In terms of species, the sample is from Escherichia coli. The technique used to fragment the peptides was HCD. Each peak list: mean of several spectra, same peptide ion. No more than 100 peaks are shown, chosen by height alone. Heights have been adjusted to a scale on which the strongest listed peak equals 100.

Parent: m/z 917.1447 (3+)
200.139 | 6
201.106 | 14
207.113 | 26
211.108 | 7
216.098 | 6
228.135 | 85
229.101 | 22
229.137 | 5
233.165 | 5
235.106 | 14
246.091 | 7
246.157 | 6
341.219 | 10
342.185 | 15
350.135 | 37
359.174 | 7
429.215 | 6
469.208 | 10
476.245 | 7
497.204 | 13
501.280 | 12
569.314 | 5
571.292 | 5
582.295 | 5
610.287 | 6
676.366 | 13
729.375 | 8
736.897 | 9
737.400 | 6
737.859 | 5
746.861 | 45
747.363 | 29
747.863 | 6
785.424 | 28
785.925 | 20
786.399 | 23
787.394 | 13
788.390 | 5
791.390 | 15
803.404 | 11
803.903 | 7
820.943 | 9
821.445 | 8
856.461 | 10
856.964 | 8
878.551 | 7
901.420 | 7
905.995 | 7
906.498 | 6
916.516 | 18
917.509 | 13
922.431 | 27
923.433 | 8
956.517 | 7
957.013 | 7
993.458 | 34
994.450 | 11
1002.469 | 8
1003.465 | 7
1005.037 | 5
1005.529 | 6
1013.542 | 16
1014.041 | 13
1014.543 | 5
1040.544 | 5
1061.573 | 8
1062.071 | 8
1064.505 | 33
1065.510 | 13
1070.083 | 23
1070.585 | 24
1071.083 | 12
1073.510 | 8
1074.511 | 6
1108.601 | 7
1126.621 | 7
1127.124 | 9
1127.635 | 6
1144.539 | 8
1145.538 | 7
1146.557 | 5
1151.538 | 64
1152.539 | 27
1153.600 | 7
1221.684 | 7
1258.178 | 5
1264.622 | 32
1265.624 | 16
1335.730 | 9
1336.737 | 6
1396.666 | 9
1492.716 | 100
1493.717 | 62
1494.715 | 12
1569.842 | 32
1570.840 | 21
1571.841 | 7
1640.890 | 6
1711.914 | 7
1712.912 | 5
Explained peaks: y7 878.551, y9 1108.601, y10 1221.684, y11 1335.730, y12^2 736.897, y13 1569.842, y13^2 785.424, y14 1640.890, y14^2 820.943, y15 1711.914, y15^2 856.461, y16^2 905.995, y17^2 956.517, b2 235.106, b3 350.135, b4 497.204, b5 610.287, y3-NH3^2 200.139, y18-H2O^2 1005.037, y19-H2O^2 1061.573, a2 207.113, a4 469.208, a5 582.295, y12^2 iso1 737.400, y13^2 iso1 785.925, y14^2 iso1 821.445, y15^2 iso1 856.964, y16^2 iso1 906.498, y17^2 iso1 957.013, y18-H2O^2 iso1 1005.529, y19-H2O^2 iso1 1062.071, y11 iso1 1336.737, y13 iso1 1570.840, y13 iso2 1571.841, y15 iso1 1712.912
Peptide: SFDFILN[+0.9840]TVAAPHNLDDFTTLLKR
Probability: 99%
Elemental formula: C126H193N31O38 | Explained intensity: 26% | Protein: Aldehyde reductase YahK (yahK, P75691) | Residues: 237-260 | Residues the ladder does not order: S1-F2, L6-N7, F18-R24